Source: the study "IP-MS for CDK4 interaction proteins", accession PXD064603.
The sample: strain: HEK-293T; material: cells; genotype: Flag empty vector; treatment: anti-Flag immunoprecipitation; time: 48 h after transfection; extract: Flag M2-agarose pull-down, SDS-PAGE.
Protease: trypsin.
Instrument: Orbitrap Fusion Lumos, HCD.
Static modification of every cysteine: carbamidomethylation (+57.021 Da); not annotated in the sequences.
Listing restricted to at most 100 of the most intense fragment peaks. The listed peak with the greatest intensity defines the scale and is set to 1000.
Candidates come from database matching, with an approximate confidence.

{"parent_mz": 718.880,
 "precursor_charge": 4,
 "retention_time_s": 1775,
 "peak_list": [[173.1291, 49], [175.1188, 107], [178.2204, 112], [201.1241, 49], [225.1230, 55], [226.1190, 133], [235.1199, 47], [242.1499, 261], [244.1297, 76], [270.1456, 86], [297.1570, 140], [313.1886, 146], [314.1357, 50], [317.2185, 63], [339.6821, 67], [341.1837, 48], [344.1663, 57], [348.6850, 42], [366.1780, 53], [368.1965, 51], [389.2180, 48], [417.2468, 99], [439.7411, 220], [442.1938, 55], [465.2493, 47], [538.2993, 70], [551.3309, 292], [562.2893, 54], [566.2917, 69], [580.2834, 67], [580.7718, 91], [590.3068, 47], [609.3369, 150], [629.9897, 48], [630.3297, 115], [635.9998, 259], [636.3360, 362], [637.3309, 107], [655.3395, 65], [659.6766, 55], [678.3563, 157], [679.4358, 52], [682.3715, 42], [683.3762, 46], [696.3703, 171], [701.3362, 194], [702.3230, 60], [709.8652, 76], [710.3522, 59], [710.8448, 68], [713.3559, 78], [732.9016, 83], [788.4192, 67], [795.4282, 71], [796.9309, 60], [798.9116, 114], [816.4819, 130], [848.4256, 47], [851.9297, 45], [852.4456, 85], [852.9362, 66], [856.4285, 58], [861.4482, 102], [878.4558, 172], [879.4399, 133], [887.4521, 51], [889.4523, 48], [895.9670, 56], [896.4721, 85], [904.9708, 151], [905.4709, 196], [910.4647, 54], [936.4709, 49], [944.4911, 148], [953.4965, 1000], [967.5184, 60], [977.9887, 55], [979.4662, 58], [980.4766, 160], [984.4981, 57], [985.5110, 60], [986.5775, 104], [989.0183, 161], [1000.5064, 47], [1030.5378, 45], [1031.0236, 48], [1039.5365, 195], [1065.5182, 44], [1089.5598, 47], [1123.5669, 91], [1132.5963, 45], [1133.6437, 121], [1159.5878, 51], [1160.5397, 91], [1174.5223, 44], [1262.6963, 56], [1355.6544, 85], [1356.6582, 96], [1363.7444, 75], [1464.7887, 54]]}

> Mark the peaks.
953.4965 = y17 2+ | 636.3360 = y17 3+ isotope | 551.3309 = y5 | 242.1499 = b2 | 635.9998 = y17 3+ | 905.4709 = y16 2+ isotope | 1039.5365 = y19 2+ | 696.3703 = b7 | 989.0183 = y18 2+ | 678.3563 = b7-H2O | 904.9708 = y16 2+ | 609.3369 = b6 | 944.4911 = y17-H2O 2+ | 313.1886 = b3 | 297.1570 = QAP internal | 226.1190 = PQ internal | 816.4819 = y7 | 1133.6437 = y10 | 986.5775 = y9 | 861.4482 = y15 2+ | 1123.5669 = y21-H2O 2+ | 270.1456 = TAP internal | 852.4456 = y15-H2O 2+ | 896.4721 = b9 | 732.9016 = y13 2+ | 1363.7444 = y12 | 795.4282 = b8 | 538.2993 = b5 | 788.4192 = y14-NH3 2+ | 852.9362 = y15-NH3 2+ | 317.2185 = y3 | 796.9309 = y14 2+ | 967.5184 = b10 | 895.9670 = y16-H2O 2+ | 1262.6963 = y11 | 659.6766 = y18 3+ | 225.1230 = b2-NH3 | 442.1938 = PSEQ internal | 1464.7887 = y13 | 679.4358 = y6 | 1159.5878 = y22-NH3 2+ | 314.1357 = PSE internal | 201.1241 = VT internal | 173.1291 = VT-CO internal | 1031.0236 = y19-NH3 2+ | 235.1199 = PH internal | 1030.5378 = y19-H2O 2+ | 1132.5963 = y21 2+ | 682.3715 = y12 2+

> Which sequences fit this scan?
1. LQAPQASVTAPSEQTTEFGIHKPHLGK 99%